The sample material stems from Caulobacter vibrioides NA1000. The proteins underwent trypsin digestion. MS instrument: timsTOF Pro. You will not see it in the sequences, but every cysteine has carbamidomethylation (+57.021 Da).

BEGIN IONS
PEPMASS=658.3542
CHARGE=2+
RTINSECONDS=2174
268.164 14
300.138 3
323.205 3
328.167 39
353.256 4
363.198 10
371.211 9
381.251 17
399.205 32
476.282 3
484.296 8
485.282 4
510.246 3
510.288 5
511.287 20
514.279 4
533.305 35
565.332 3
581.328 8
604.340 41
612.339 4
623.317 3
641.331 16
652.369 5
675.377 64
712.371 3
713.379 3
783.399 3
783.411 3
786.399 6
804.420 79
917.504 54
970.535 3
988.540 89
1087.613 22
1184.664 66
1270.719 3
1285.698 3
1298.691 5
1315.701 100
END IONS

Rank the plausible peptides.
  MPVALEAAGLSTR	0.99

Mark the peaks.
{"PVA internal": 268.164, "b3": 328.167, "y3": 363.198, "a4": 371.211, "PVAL internal": 381.251, "b4": 399.205, "y4": 476.282, "PVALE internal": 510.288, "y5": 533.305, "PVALEA internal": 581.328, "y6": 604.340, "b6-18": 623.317, "b6": 641.331, "y7": 675.377, "b7": 712.371, "b8": 783.411, "y8": 804.420, "y9": 917.504, "y10-18": 970.535, "y10": 988.540, "y11": 1087.613, "y12": 1184.664, "precursor": 1315.701}

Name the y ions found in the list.
y3, y4, y5, y6, y7, y8, y9, y10, y11 and y12.

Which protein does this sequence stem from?
DNA polymerase I (polA, A0A0H3CCK5), residues 894 to 906.

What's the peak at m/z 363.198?
What appears at m/z 363.198 is y3, namely the last 3 residues (STR), charge 1+.